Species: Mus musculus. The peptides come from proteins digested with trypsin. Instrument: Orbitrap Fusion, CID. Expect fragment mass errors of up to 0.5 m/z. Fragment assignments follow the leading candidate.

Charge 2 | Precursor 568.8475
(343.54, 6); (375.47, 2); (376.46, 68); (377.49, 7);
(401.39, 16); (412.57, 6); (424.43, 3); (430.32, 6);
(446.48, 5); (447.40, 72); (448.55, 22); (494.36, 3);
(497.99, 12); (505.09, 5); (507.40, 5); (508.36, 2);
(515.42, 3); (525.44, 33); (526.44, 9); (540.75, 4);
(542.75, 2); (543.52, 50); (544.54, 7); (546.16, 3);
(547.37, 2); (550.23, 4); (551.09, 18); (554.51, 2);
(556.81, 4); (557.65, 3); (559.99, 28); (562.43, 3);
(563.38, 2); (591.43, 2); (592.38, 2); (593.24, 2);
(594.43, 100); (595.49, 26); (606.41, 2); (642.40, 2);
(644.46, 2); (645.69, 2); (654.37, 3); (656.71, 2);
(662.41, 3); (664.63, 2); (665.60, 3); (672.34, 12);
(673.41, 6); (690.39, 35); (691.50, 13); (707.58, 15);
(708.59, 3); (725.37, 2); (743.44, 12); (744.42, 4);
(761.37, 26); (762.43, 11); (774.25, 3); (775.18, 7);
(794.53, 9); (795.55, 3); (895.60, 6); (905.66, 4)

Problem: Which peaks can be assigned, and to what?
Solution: 594.43 [y3], 447.40 [y2], 376.46 [y1], 543.52 [b6], 690.39 [b7], 525.44 [b6-H2O], 559.99 [prec-H2O^2], 761.37 [b8], 595.49 [y3 13C], 707.58 [y4], 691.50 [b7 13C], 743.44 [b8-H2O], 672.34 [b7-H2O], 497.99 [y7^2], 762.43 [b8 13C], 794.53 [y5], 526.44 [b6-H2O 13C], 377.49 [y1 13C], 544.54 [b6 13C], 673.41 [b7-H2O 13C], 895.60 [y6], 744.42 [b8-H2O 13C], 795.55 [y5 13C], 708.59 [y4 13C]

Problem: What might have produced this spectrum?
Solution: AAVTSLFAK[+229.1629], probability 99%

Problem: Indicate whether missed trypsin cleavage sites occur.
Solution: There are none.

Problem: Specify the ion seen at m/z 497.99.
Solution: The ion at m/z 497.99 is y7^2, corresponding to the last 7 residues (VTSLFAK), charge 2+.